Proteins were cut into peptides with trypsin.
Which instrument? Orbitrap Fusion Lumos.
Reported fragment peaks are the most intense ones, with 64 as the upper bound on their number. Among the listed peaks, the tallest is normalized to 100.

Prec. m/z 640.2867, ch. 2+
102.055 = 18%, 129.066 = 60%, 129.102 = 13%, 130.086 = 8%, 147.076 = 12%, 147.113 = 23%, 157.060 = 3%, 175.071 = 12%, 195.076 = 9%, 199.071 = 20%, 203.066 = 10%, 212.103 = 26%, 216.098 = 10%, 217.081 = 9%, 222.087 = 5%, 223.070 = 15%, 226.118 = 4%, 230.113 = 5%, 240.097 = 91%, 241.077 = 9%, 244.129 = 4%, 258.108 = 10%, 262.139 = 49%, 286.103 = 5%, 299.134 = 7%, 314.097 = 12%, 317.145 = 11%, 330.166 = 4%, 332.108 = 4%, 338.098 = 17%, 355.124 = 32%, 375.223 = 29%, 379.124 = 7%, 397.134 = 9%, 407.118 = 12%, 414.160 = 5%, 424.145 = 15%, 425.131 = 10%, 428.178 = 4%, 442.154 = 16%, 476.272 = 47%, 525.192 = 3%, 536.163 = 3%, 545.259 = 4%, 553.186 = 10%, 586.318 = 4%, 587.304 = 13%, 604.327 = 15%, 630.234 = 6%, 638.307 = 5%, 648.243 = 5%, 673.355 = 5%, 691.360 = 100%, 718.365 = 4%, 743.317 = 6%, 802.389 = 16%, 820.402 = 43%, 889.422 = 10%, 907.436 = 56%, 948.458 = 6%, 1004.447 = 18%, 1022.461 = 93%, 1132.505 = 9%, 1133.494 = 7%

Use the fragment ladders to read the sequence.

The precursor, m/z 640.2867 with charge state 2+, has neutral mass 1278.559 Da.

y series from the C-terminal end, starting value H2O + H+ (19.018):
y1 147.113: +128.095 = K
y2 262.139: +115.026 = D
y3 375.223: +113.084 = L/I
y4 476.272: +101.049 = T
y5 604.327: +128.055 = Q
y6 691.360: +87.033 = S
y7 820.402: +129.042 = E
y8 907.436: +87.034 = S
y9 1022.461: +115.025 = D
Taking the last y ion from MH+ leaves 257.11 = a gap consistent with A + W, or E + Q

Combined: [257.11 Da]DSESQTLDK. These steps give only the mass of each gap. Read L as L or I.

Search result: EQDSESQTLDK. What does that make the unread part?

Gap 257.11 -> EQ (257.101)
Calculated mass 1278.558 Da; observed 1278.559 Da.

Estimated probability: 99%
Assignments: [(102.06, "a1"), (129.10, "y1-18"), (130.09, "y1-17"), (147.11, "y1"), (175.07, "int. DS-28"), (199.07, "int. SE-18"), (203.07, "int. DS"), (216.10, "int. SQ"), (217.08, "int. SE"), (230.11, "a2"), (240.10, "b2-18"), (244.13, "y2-18"), (258.11, "b2"), (262.14, "y2"), (299.13, "int. SQT-18"), (314.10, "int. DSE-18"), (317.15, "int. SQT"), (330.17, "int. TLD"), (332.11, "int. DSE"), (355.12, "b3-18"), (375.22, "y3"), (442.15, "b4-18"), (476.27, "y4"), (586.32, "y5-18"), (587.30, "y5-17"), (604.33, "y5"), (673.36, "y6-18"), (691.36, "y6"), (802.39, "y7-18"), (820.40, "y7"), (889.42, "y8-18"), (907.44, "y8"), (1004.45, "y9-18"), (1022.46, "y9"), (1132.51, "y10-18"), (1133.49, "y10-17")]